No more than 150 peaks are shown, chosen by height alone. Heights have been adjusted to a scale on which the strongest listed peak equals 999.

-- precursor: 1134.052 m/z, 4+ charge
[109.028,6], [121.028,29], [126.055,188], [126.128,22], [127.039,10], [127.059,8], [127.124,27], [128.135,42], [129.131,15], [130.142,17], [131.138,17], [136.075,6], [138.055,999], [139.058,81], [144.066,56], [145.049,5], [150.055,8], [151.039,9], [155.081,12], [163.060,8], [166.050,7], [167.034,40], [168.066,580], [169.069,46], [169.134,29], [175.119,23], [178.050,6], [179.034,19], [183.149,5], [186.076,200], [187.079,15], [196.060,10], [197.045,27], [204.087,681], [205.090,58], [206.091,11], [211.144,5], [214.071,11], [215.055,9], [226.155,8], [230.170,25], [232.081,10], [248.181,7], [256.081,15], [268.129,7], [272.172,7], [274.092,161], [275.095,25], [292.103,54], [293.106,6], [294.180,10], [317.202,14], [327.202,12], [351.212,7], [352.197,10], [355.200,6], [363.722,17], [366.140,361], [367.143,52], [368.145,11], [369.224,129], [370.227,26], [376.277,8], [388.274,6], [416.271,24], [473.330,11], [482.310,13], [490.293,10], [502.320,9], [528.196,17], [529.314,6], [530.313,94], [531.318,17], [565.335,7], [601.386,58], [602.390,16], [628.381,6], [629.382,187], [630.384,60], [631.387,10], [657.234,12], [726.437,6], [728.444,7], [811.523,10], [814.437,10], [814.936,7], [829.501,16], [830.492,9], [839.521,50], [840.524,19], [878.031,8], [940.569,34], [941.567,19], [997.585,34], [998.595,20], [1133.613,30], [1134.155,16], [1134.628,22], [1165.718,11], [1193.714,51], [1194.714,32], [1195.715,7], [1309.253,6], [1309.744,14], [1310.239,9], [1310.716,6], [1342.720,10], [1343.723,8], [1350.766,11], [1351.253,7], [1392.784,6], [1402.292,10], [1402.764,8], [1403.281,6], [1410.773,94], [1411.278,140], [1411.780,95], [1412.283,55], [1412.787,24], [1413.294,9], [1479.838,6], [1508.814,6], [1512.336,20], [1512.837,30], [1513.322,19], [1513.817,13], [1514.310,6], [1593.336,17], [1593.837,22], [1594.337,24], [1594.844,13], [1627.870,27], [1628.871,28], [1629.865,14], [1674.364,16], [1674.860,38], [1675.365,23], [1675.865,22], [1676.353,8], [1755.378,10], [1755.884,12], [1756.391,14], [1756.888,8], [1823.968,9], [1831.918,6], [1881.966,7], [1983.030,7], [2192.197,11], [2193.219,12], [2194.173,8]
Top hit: unidentified
Observed mass: 4532.179 Da

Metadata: Sample organism: Canis lupus. Recorded for this sample: material: serum. The peptides result from digestion with trypsin. For these measurements the instrument was Q Exactive.